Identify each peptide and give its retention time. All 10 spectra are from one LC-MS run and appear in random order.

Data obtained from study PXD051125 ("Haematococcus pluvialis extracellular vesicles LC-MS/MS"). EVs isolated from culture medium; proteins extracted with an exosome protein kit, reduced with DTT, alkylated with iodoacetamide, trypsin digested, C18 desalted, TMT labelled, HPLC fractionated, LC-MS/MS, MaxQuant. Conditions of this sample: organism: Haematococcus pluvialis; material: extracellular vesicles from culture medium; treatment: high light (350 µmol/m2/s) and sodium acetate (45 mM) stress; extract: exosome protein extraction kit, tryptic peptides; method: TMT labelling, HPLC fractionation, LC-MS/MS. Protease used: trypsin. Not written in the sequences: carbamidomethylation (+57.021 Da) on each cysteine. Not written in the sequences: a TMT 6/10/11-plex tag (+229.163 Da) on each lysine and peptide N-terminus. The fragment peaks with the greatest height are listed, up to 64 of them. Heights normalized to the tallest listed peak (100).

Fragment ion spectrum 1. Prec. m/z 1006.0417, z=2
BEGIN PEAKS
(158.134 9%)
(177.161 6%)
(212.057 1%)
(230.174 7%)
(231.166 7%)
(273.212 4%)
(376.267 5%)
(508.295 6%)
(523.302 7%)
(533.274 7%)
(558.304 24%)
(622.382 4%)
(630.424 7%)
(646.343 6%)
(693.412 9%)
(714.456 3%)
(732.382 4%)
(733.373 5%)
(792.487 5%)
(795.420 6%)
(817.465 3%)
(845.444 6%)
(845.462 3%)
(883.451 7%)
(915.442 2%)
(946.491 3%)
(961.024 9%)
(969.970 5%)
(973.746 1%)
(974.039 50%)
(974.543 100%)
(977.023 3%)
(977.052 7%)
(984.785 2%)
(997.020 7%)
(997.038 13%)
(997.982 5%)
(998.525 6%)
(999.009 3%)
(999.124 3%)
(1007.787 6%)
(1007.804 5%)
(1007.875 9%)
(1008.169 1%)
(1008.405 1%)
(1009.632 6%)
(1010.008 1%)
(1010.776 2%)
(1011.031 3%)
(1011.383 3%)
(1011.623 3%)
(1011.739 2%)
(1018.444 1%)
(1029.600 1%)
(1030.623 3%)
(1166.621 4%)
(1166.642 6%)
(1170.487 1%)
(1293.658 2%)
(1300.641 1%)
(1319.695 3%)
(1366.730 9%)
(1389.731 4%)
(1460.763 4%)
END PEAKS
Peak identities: y1 +K = 376.267 | y2 +M(+15.99) = 523.302 | y3 +V = 622.382 | y4 +A = 693.412 | y5 +V = 792.487 | y9 = 1166.621 | y11 +SL = 1366.730 | b3 +AEQ = 558.304 | b5 +SS = 732.382 | b6 +L = 845.462 | b7 +T = 946.491 | b12 = 1389.731 | b11-H2O = 1300.641 | a1 = 273.212 | precursor-CH4SO++ = 974.039 | precursor-H2O++ = 997.038 | precursor-CH4SO++ iso1 = 974.543
Top hit: AEQSSLTGESVAVM(+15.99)K, firm
Recorded at 28.8 min

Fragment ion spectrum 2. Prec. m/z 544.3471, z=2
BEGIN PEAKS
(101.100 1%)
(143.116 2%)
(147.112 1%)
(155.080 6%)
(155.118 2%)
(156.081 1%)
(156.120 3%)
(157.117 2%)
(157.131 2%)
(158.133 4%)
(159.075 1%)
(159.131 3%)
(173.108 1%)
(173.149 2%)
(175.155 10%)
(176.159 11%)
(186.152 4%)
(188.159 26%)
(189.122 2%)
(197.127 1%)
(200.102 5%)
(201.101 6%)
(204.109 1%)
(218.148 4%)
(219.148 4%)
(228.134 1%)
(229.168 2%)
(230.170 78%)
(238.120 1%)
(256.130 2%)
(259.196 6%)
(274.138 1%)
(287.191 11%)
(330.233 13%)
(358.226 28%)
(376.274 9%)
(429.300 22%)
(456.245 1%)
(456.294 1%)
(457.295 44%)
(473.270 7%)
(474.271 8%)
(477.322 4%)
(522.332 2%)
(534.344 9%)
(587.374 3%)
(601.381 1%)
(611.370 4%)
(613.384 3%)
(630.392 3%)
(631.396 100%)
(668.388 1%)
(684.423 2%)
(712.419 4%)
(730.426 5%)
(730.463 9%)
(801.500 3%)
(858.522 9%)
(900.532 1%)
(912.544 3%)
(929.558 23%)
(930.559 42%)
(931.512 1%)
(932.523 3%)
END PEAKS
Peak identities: y1 +K = 376.274 | y2 +T = 477.322 | y3 +G = 534.344 | y4 +P = 631.396 | y5 +V = 730.463 | y6 +A = 801.500 | b1 +G = 287.191 | b2 +A = 358.226 | b3 +V = 457.295 | b5 +PG = 611.370 | b6 +T = 712.419 | y4-H2O = 613.384 | a1 = 259.196 | a2 = 330.233 | a3 = 429.300 | a6 = 684.423 | PG internal = 155.080 | GT internal = 159.075 | VP internal = 197.127 | PGT-H2O internal = 238.120 | PGT internal = 256.130 | intact tag = 230.170
Top hit: GAVPGTK, firm
Recorded at 18.3 min

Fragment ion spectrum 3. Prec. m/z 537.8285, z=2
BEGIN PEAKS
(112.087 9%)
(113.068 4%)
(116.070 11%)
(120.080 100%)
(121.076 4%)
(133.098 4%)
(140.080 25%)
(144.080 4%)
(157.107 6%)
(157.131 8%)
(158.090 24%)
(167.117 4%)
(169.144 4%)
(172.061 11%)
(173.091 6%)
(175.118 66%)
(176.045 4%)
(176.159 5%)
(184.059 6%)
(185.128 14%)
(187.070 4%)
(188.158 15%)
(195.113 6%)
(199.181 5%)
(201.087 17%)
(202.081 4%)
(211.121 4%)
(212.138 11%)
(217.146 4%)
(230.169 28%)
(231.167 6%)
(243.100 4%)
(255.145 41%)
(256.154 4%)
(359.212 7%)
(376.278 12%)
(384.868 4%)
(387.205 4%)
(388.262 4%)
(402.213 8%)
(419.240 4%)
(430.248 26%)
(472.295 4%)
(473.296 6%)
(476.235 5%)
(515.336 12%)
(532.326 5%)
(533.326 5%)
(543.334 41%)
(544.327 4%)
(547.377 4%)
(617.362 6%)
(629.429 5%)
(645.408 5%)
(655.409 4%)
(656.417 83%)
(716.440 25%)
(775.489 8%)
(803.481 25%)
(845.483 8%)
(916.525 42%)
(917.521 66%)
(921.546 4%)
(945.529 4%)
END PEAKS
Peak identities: y1 +R = 175.118 | y3 +FP = 419.240 | y4 +L = 532.326 | y5 +L = 645.408 | y6 +A = 716.440 | b1 +E = 359.212 | b2 +A = 430.248 | b3 +L = 543.334 | b4 +L = 656.417 | b5 +F = 803.481 | y1-H2O = 157.107 | y1-NH3 = 158.090 | y2-NH3 = 255.145 | y3-NH3 = 402.213 | a3 = 515.336 | a5 = 775.489 | AL internal = 185.128 | immonium R-NH3 = 112.087 | immonium F = 120.080 | intact tag = 230.169
Top hit: EALLFPR, firm
Recorded at 40.4 min

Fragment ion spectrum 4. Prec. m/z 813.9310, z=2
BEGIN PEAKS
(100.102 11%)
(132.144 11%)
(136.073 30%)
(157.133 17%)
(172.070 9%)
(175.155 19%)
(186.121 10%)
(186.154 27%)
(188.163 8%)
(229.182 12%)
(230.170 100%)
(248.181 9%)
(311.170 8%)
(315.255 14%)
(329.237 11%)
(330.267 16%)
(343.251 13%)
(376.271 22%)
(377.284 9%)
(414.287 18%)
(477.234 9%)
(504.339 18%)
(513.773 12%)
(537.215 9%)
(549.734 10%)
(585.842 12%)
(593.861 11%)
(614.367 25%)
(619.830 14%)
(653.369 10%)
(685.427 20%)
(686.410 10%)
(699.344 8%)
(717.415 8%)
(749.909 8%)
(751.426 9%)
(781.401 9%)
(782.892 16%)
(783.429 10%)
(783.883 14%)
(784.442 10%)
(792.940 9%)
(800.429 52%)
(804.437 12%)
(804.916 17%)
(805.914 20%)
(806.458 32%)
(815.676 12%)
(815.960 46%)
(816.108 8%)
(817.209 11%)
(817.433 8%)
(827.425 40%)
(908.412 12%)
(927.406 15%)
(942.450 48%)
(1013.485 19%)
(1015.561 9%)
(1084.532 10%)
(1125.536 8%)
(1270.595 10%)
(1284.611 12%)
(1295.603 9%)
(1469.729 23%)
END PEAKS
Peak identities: y1 +K = 376.271 | y2 +Q = 504.339 | y4 +YC = 827.425 | y5 +D = 942.450 | y6 +A = 1013.485 | y7 +A = 1084.532 | y9 +AE = 1284.611 | b1 +L = 343.251 | b2 +A = 414.287 | b4 +EA = 614.367 | b6 +AD = 800.429 | a1 = 315.255 | precursor-H2O++ = 804.916 | immonium Y = 136.073 | intact tag = 230.170
Top hit: LAEAADYCQK, firm
Recorded at 30.3 min

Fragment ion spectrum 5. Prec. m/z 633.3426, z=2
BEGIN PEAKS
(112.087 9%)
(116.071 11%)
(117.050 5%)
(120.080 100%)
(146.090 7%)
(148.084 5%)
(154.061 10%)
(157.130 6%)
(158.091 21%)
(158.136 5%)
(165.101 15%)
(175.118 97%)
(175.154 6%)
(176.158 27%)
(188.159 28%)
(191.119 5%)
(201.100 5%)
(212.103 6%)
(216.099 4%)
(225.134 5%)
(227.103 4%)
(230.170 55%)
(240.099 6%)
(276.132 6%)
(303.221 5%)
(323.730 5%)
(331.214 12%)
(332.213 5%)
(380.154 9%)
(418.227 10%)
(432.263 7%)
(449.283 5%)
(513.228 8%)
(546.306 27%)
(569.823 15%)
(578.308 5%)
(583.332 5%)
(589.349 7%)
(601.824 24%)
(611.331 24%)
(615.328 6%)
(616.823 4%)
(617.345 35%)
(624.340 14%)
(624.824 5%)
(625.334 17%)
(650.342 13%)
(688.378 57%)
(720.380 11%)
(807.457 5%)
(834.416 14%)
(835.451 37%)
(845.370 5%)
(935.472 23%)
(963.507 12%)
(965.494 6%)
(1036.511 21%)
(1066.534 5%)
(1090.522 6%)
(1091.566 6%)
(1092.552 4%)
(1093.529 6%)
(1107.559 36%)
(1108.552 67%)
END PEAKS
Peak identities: y1 +R = 175.118 | y4 +FQQ = 578.308 | y6 +AA = 720.380 | y7 +N = 834.416 | y8 +T = 935.472 | b1 +T = 331.214 | b2 +T = 432.263 | b3 +N = 546.306 | b4 +A = 617.345 | b5 +A = 688.378 | b6 +F = 835.451 | b7 +Q = 963.507 | b8 +Q = 1091.566 | y1-NH3 = 158.091 | a1 = 303.221 | a4 = 589.349 | a6 = 807.457 | precursor-H2O++ = 624.340 | precursor-NH3++ = 624.824 | TN internal = 216.099 | FQ internal = 276.132 | immonium R-NH3 = 112.087 | immonium F = 120.080 | intact tag = 230.170
Top hit: TTNAAFQQR, firm
Recorded at 16.9 min

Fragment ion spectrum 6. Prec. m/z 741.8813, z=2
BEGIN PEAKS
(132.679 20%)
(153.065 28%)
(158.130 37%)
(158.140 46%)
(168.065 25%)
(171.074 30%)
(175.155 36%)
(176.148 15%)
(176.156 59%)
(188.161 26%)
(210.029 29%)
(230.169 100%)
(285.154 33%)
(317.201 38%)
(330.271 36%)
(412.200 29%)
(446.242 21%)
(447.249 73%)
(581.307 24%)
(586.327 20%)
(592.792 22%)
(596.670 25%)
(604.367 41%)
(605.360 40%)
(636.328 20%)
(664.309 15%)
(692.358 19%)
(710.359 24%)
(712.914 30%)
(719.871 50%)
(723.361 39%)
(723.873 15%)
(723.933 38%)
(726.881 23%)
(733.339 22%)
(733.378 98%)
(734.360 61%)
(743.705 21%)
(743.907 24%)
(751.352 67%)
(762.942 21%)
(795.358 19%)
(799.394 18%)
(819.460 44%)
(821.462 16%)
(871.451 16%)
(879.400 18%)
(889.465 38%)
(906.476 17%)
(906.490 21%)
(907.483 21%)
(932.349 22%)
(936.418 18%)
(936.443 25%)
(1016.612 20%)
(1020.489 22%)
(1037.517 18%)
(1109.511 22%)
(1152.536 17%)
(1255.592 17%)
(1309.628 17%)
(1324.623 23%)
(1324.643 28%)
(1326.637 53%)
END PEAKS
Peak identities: y4 = 604.367 | y6 +SQ = 819.460 | y7 +S = 906.490 | y8 +M = 1037.517 | y9 +D = 1152.536 | b2 +TD = 446.242 | b4 +MS = 664.309 | b5 +S = 751.352 | b6 +Q = 879.400 | b7 +G = 936.418 | y7-NH3 = 889.465 | y8-NH3 = 1020.489 | b5-H2O = 733.339 | precursor-NH3++ = 733.378 | intact tag = 230.169
Top hit: TDMSSQGGNK, firm
Recorded at 15.4 min

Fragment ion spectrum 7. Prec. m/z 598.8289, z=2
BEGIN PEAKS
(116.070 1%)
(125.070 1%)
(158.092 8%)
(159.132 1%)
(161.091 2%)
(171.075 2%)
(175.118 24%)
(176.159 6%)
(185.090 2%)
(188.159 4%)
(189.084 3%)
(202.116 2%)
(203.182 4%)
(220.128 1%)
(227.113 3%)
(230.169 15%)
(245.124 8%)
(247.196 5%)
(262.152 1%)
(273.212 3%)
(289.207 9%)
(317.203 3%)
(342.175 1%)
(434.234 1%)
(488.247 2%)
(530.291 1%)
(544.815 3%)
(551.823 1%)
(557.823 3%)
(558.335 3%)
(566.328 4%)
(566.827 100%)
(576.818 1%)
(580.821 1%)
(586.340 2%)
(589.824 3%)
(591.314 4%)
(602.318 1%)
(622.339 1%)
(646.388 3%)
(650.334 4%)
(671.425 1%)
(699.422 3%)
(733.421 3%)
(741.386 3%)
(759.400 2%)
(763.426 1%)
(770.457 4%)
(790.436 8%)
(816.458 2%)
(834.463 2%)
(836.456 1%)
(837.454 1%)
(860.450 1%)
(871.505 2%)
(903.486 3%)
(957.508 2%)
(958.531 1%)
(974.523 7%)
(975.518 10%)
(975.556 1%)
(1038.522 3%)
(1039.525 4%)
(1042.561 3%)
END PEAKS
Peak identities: y1 +R = 175.118 | y2 +S = 262.152 | y4 +AT = 434.234 | y6 +VL = 646.388 | y7 +S = 733.421 | b1 +S = 317.203 | b4 +M(+15.99)SV = 650.334 | b5 +L = 763.426 | b6 +A = 834.463 | y1-NH3 = 158.092 | y2-NH3 = 245.124 | y5-NH3 = 530.291 | b4-CH4SO = 586.340 | b5-CH4SO = 699.422 | b6-CH4SO = 770.457 | b6-H2O = 816.458 | b7-CH4SO = 871.505 | a1 = 289.207 | a4 = 622.339 | precursor-CH4SO++ = 566.827 | precursor-H2O++ = 589.824 | intact tag = 230.169
Top hit: SM(+15.99)SVLATSR, firm
Recorded at 17.8 min

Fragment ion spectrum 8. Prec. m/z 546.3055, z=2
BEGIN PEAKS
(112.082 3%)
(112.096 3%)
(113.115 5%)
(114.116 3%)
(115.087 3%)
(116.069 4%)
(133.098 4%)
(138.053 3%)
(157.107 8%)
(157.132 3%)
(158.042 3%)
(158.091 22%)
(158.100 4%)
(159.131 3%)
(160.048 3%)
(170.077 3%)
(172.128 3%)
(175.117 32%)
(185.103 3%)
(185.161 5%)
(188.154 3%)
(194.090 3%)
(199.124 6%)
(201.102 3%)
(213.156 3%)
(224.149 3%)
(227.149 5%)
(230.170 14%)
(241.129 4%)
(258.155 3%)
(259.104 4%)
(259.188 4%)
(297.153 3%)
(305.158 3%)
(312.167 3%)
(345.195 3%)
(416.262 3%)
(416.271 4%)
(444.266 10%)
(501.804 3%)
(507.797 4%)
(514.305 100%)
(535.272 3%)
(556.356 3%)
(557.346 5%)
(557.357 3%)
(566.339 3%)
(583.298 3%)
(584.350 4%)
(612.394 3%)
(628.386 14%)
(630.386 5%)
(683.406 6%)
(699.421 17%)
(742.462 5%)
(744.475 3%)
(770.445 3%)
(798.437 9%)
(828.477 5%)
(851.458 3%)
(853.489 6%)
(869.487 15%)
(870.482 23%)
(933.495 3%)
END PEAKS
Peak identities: y1 +R = 175.117 | y5 = 535.272 | b1 +D = 345.195 | b2 +V = 444.266 | b3 +L = 557.346 | b4 +A = 628.386 | b5 +A = 699.421 | y1-H2O = 157.107 | y1-NH3 = 158.091 | y2-CH4SO = 258.155 | y6-CH4SO = 584.350 | a2 = 416.271 | precursor-CH4SO++ = 514.305 | intact tag = 230.170
Top hit: DVLAAAM(+15.99)R, firm
Recorded at 25.7 min

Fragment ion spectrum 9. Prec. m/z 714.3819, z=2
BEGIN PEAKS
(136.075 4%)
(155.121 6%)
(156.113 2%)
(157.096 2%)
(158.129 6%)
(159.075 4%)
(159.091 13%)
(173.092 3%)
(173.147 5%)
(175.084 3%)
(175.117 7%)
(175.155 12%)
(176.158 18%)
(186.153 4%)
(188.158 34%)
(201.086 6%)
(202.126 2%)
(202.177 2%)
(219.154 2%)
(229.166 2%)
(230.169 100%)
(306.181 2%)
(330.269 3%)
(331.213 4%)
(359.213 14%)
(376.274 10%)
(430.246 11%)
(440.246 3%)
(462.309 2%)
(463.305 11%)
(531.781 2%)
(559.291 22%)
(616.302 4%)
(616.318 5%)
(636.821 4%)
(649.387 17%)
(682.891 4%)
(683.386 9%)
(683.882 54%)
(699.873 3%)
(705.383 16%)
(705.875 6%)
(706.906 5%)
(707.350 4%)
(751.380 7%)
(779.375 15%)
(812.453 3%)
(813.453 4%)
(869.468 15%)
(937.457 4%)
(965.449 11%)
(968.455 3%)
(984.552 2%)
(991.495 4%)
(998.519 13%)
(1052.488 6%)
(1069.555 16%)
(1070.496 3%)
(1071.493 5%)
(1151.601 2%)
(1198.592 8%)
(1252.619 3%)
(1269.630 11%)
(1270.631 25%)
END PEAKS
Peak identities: y1 +K = 376.274 | y2 +S = 463.305 | y3 +W = 649.387 | y4 +Y = 812.453 | y5 +G = 869.468 | y6 +E = 998.519 | y7 +A = 1069.555 | b1 +E = 359.213 | b2 +A = 430.246 | b3 +E = 559.291 | b4 +G = 616.318 | b5 +Y = 779.375 | b6 +W = 965.449 | b7 +S = 1052.488 | a1 = 331.213 | a5 = 751.380 | a6 = 937.457 | precursor-H2O++ = 705.383 | precursor-NH3++ = 705.875 | immonium Y = 136.075 | immonium W = 159.091 | intact tag = 230.169
Top hit: EAEGYWSK, firm
Recorded at 32.5 min

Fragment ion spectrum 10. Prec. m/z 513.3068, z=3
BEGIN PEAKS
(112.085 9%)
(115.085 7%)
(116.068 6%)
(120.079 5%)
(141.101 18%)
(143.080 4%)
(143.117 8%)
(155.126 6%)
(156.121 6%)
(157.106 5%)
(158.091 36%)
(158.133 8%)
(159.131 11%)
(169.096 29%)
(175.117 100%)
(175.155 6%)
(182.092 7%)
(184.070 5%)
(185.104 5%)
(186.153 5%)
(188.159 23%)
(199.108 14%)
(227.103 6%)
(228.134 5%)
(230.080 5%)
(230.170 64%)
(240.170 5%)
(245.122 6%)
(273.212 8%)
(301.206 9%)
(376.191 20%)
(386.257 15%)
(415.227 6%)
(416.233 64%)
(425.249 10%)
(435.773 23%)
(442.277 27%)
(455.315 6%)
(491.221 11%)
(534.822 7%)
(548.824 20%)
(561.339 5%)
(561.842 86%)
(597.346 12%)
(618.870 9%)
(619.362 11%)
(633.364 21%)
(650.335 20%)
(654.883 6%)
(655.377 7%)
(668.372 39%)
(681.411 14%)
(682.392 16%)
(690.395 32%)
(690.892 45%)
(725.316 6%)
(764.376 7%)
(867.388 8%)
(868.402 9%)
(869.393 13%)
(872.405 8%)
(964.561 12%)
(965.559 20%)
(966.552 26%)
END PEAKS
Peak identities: y1 +R = 175.117 | y4 +PAV = 442.277 | y6 +PE = 668.372 | y8++ +PK = 561.842 | y9++ +D = 619.362 | b1 +A = 301.206 | b2 +D = 416.233 | b4++ +PK = 435.773 | b6++ +PE = 548.824 | b7++ +P = 597.346 | b9++ +AV = 682.392 | y1-H2O = 157.106 | y1-NH3 = 158.091 | y4-NH3 = 425.249 | a1 = 273.212 | PA-CO internal = 141.101 | PA internal = 169.096 | PE-CO internal = 199.108 | PE internal = 227.103 | PK internal = 455.315 | PKPE internal = 681.411 | immonium R-NH3 = 112.085 | intact tag = 230.170
Top hit: ADPKPEPAVR, firm
Recorded at 16.9 min